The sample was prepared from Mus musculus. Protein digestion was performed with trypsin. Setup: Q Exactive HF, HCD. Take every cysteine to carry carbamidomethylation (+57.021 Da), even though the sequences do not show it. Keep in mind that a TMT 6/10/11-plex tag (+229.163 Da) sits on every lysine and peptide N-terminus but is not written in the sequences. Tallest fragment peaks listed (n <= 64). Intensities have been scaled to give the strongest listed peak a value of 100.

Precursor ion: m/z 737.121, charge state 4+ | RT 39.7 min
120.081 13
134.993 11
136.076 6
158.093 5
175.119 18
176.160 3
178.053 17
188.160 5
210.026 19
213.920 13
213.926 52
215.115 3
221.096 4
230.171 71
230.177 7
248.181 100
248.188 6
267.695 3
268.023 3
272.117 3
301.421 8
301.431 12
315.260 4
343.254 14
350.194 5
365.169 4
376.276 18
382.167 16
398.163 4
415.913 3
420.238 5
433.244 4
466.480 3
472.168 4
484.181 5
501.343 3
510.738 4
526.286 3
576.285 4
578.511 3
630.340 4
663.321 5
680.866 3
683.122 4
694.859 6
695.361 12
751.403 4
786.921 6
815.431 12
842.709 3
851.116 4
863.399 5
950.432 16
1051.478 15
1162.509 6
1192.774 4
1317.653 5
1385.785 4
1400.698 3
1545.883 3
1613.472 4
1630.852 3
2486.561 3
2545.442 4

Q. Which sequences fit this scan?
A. NNRQPYAVSELAGHQTSAESWGTGR, 99%

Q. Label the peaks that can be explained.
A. 136.076 (imm Y), 158.093 (y1-NH3), 175.119 (y1), 215.115 (y2-NH3), 230.171 (whole tag), 420.238 (b5^2), 576.285 (y5), 630.340 (b9^2), 663.321 (y6), 694.859 (b10^2), 751.403 (b11^2), 786.921 (b12^2), 815.431 (b13^2), 863.399 (y8), 950.432 (y9), 1051.478 (y10), 1162.509 (y11-NH3)

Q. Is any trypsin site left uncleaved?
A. Missed sites: 1, after R3.

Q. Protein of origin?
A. Large ribosomal subunit protein uL4 (Rpl4, Q9D8E6), residues 47 to 71.